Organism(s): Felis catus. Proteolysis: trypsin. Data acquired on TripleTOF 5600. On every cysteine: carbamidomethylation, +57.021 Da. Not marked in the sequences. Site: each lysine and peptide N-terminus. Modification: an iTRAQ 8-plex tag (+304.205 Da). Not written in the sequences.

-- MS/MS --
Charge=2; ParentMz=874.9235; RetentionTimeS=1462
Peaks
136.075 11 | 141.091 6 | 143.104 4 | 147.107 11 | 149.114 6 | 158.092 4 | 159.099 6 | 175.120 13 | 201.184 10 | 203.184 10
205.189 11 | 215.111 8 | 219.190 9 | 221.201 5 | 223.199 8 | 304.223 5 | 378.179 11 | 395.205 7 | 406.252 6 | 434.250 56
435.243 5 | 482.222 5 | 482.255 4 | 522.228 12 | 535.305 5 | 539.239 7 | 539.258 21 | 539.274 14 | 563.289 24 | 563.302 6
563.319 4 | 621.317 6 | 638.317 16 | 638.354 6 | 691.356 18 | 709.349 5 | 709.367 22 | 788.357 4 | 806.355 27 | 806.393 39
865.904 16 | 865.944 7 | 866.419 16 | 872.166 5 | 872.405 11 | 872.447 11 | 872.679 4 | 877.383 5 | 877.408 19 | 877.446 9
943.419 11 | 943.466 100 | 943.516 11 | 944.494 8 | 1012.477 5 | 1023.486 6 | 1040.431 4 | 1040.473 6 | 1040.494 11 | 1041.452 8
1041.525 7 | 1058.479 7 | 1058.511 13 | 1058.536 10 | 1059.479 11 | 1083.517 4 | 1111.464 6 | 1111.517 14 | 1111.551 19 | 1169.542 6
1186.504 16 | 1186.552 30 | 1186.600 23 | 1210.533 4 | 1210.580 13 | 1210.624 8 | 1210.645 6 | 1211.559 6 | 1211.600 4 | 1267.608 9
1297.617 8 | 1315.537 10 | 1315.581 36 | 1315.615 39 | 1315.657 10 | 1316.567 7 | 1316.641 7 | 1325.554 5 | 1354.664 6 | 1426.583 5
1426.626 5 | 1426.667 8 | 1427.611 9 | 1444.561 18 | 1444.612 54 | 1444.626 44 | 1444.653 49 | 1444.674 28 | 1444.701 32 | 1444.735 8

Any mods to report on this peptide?
No, none.

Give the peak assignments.
y1 +R: 175.120
y3 +YG: 395.205
y5 +GS: 539.258
y6 +V: 638.317
y7 +A: 709.367
y9 +AY: 943.466
y10 +D: 1058.479
y11 +Q: 1186.552
y12 +E: 1315.581
b1 +E: 434.250
b2 +E: 563.302
b3 +Q: 691.356
b4 +D: 806.393
b5 +A: 877.408
b6 +Y: 1040.494
b7 +A: 1111.517
b8 +V: 1210.580
b9 +G: 1267.608
b10 +S: 1354.664
y1-NH3: 158.092
y2-NH3: 215.111
y3-NH3: 378.179
y5-NH3: 522.228
y10-H2O: 1040.473
y10-NH3: 1041.452
y11-NH3: 1169.542
b4-H2O: 788.357
a1: 406.252
a2: 535.305
precursor-H2O++: 865.904
precursor-NH3++: 866.419
Y immonium: 136.075

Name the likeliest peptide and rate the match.
- EEQDAYAVGSYGR, 99%

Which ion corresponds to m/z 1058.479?
m/z 1058.479 is y10: the last 10 residues (DAYAVGSYGR), charge 1+.